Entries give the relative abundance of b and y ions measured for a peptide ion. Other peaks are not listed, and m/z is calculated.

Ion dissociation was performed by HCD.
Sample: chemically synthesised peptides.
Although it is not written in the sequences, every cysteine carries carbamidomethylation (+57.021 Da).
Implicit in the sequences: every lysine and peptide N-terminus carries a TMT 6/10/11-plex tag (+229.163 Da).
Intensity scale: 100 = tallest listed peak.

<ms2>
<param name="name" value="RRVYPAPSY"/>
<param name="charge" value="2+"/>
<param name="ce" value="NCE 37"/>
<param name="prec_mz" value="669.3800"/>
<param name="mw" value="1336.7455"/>
<productMz>182.081 269.113 366.166 386.271 402.756 451.282 486.801 534.256 535.327 542.372 578.843 641.441 697.319 804.504 901.557 952.489 972.594</productMz>
<intensity>7 27 100 9 12 22 40 14 17 10 28 5 13 9 8 17 16</intensity>
<ann>"y1" "y2" "y3" "b1" "b4++" "b5++" "b6++" "y5" "b7++" "b2" "b8++" "b3" "y6" "b4" "b5" "y8" "b6"</ann>
</ms2>

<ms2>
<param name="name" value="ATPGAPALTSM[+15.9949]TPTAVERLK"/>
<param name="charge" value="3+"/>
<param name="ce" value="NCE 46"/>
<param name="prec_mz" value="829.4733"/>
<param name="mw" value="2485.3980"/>
<productMz>301.207 323.234 376.276 402.255 472.808 489.360 556.329 571.858 627.366 645.461 724.419 774.503 795.456 873.572 908.540 944.609 1045.657 1142.709 1243.757</productMz>
<intensity>90 6 40 85 11 23 52 44 100 14 4 5 36 5 6 8 4 24 5</intensity>
<ann>"b1" "y3++" "y1" "b2" "y6++" "y2" "b4" "y8++" "b5" "y3" "b6" "y4" "b7" "y5" "b8" "y6" "y7" "y8" "y9"</ann>
</ms2>

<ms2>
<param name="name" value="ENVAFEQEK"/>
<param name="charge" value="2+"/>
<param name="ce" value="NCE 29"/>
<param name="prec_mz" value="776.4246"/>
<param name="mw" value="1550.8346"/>
<productMz>359.213 376.276 473.256 505.318 572.324 633.377 643.361 762.419 790.430 909.488 919.472 980.525 1047.531 1079.593 1176.573 1193.636</productMz>
<intensity>54 59 38 18 84 61 60 50 48 60 52 100 22 18 53 51</intensity>
<ann>"b1" "y1" "b2" "y2" "b3" "y3" "b4" "y4" "b5" "y5" "b6" "y6" "b7" "y7" "b8" "y8"</ann>
</ms2>